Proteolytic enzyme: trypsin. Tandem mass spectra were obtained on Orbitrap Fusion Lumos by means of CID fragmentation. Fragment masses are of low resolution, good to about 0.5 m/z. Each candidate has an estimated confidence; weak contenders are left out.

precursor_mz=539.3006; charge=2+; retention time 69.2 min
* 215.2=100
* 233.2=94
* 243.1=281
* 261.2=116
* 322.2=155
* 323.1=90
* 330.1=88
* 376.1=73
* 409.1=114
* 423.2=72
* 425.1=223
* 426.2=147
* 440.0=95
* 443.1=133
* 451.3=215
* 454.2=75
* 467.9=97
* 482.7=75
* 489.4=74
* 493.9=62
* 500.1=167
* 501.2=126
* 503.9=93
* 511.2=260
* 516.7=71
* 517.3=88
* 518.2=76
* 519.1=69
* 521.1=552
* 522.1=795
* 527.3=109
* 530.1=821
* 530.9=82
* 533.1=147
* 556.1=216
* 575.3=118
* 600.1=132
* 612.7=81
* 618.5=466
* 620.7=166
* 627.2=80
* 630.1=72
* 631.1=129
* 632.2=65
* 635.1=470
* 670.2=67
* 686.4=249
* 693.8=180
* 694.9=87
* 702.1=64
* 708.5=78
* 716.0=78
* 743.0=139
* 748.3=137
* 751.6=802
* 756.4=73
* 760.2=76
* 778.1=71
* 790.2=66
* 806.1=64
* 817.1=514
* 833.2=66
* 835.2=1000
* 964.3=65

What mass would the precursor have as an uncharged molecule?
Take the m/z, subtract 1.00728, multiply what remains by 2, and you get 1076.587 Da.

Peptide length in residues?
9 amino acid residues.

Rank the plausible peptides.
LESLIAEFR (near certain, 99%)

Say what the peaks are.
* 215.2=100 [a(2)]
* 233.2=94 [unknown]
* 243.1=281 [b(2)]
* 261.2=116 [unknown]
* 322.2=155 [y(2)]
* 323.1=90 [unknown]
* 330.1=88 [b(3)]
* 376.1=73 [unknown]
* 409.1=114 [unknown]
* 423.2=72 [unknown]
* 425.1=223 [b(4)-H2O]
* 426.2=147 [unknown]
* 440.0=95 [unknown]
* 443.1=133 [b(4)]
* 451.3=215 [y(3)]
* 454.2=75 [unknown]
* 467.9=97 [unknown]
* 482.7=75 [y(8)^2]
* 489.4=74 [unknown]
* 493.9=62 [unknown]
* 500.1=167 [unknown]
* 501.2=126 [unknown]
* 503.9=93 [unknown]
* 511.2=260 [unknown]
* 516.7=71 [unknown]
* 517.3=88 [unknown]
* 518.2=76 [unknown]
* 519.1=69 [unknown]
* 521.1=552 [unknown]
* 522.1=795 [y(4)]
* 527.3=109 [unknown]
* 530.1=821 [precursor-H2O^2]
* 530.9=82 [unknown]
* 533.1=147 [unknown]
* 556.1=216 [b(5)]
* 575.3=118 [unknown]
* 600.1=132 [unknown]
* 612.7=81 [unknown]
* 618.5=466 [unknown]
* 620.7=166 [unknown]
* 627.2=80 [b(6)]
* 630.1=72 [unknown]
* 631.1=129 [unknown]
* 632.2=65 [unknown]
* 635.1=470 [y(5)]
* 670.2=67 [unknown]
* 686.4=249 [unknown]
* 693.8=180 [unknown]
* 694.9=87 [unknown]
* 702.1=64 [unknown]
* 708.5=78 [unknown]
* 716.0=78 [unknown]
* 743.0=139 [unknown]
* 748.3=137 [y(6)]
* 751.6=802 [unknown]
* 756.4=73 [b(7)]
* 760.2=76 [unknown]
* 778.1=71 [unknown]
* 790.2=66 [unknown]
* 806.1=64 [unknown]
* 817.1=514 [unknown]
* 833.2=66 [unknown]
* 835.2=1000 [y(7)]
* 964.3=65 [y(8)]